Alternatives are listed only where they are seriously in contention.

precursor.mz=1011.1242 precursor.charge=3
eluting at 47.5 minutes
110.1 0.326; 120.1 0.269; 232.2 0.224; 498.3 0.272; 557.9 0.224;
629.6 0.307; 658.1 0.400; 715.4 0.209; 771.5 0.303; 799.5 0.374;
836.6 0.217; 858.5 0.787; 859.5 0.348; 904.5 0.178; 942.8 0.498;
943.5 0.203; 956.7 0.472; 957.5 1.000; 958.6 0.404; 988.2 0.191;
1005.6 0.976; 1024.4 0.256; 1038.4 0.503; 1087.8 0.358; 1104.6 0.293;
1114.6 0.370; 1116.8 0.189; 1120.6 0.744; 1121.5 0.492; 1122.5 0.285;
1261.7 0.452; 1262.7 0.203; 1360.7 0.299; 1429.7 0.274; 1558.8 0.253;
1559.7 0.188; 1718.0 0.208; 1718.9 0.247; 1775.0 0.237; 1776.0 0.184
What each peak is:
m/z 232.2: y2
m/z 498.3: y4
m/z 771.5: y7
m/z 858.5: y8
m/z 957.5: y9
m/z 1120.6: y10
m/z 629.6: y11^2
m/z 658.1: y12^2
m/z 1429.7: y13
m/z 715.4: y13^2
m/z 1558.8: y14
m/z 836.6: y15^2
m/z 988.2: y18^2
m/z 1116.8: y20^2
m/z 799.5: b7
m/z 1114.6: b10
m/z 557.9: b10^2
m/z 1261.7: b11
m/z 1360.7: b12
m/z 1718.0: b15
m/z 1775.0: b16
m/z 956.7: b17^2
m/z 1038.4: b18^2
m/z 1087.8: b19^2
m/z 110.1: H immonium
m/z 120.1: F immonium
m/z 958.6: y9+i
m/z 1121.5: y10+i
m/z 1262.7: b11+i
m/z 1559.7: y14+i
m/z 1718.9: b15+i
m/z 1776.0: b16+i
Possible identities: {"VAREEVDEEGFVIEDGHYVSGSEHEGR": "very high, 99%"}
Modifications: none | Calculated monoisotopic mass: 3030.3591 Da | Mass error: -2.8 ppm | Cleavages seen: 15 of 26 | Protein's organism: Toxoplasma gondii | Measured neutral mass: 3030.351 Da

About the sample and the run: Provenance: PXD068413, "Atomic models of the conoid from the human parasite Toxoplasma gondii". The sample originates from Toxoplasma gondii. enzyme=trypsin. What were the spectra measured on? Orbitrap Eclipse. Fragments were measured at unit resolution, so match them within 0.5 m/z.